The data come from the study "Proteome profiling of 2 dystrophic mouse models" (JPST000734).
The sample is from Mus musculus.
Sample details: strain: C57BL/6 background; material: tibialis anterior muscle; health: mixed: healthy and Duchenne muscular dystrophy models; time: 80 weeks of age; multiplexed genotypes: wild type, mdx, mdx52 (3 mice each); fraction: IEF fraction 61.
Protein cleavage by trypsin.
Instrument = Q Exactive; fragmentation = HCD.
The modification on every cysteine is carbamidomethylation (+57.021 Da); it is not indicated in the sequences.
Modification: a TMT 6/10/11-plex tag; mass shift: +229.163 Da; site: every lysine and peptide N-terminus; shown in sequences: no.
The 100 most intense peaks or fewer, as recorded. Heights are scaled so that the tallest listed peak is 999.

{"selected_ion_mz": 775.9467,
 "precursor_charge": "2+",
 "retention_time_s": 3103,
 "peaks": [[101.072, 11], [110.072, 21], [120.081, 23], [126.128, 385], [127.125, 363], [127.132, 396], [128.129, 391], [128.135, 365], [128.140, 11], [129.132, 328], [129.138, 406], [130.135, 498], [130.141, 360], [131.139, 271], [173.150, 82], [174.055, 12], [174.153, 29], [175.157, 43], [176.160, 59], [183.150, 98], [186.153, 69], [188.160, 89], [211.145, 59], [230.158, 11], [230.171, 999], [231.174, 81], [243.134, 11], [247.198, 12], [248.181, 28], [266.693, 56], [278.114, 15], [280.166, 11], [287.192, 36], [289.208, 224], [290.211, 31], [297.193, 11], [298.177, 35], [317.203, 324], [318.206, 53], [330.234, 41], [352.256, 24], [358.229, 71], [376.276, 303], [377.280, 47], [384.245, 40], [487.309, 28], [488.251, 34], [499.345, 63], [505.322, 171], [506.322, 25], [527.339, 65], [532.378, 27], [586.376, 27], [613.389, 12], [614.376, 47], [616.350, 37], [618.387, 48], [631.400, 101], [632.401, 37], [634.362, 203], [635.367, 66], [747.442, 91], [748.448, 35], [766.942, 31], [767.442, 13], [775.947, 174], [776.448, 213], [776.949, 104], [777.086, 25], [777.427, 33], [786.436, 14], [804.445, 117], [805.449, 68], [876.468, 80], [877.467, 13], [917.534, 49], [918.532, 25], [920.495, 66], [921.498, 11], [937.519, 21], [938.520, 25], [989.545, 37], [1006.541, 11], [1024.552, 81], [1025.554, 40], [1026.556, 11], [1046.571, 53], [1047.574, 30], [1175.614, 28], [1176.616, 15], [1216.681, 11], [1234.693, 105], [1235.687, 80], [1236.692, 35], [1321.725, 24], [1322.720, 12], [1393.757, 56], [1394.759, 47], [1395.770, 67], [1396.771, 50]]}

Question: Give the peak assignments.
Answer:
376.276 y1+ +K
505.322 y2+ +E
634.362 y3+ +E
747.442 y4+ +I
937.519 y5+ +W[Trp->Kynurenin]
1024.552 y6+ +S
1234.693 y8+ +PL
317.203 b1+ +S
527.339 b3+ +PL
614.376 b4+ +S
804.445 b5+ +W[Trp->Kynurenin]
917.534 b6+ +I
1046.571 b7+ +E
1175.614 b8+ +E
487.309 y2-H2O+
616.350 y3-H2O+
920.495 y5-NH3+
1006.541 y6-H2O+
1216.681 y8-H2O+
786.436 b5-H2O+
289.208 a1+
499.345 a3+
586.376 a4+
776.448 a5+
766.942 precursor-H2O++
775.947 precursor++
183.150 int PL-CO
211.145 int PL
243.134 int IE
278.114 int SW[Trp->Kynurenin]
280.166 int PLS-H2O
298.177 int PLS
488.251 int PLSW[Trp->Kynurenin]
230.171 cleaved tag
126.128 reporter ion
127.125 reporter ion
127.132 reporter ion
128.129 reporter ion
128.135 reporter ion
128.140 reporter ion
129.132 reporter ion
129.138 reporter ion
130.135 reporter ion
130.141 reporter ion
131.139 reporter ion
231.174 cleaved tag 13C
290.211 a1+ 13C
318.206 b1+ 13C
377.280 y1+ 13C
506.322 y2+ 13C
635.367 y3+ 13C
748.448 y4+ 13C
767.442 precursor-H2O++ 13C
805.449 b5+ 13C
918.532 b6+ 13C
921.498 y5-NH3+ 13C
938.520 y5+ 13C
1025.554 y6+ 13C
1026.556 y6+ 13C2
1047.574 b7+ 13C
1176.616 b8+ 13C
1235.687 y8+ 13C
1236.692 y8+ 13C2

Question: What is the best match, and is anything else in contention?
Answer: SPLSW[Trp->Kynurenin]IEEK, very likely, 90%

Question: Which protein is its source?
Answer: Biliverdin reductase A (Blvra, Q9CY64), residues 210 to 218.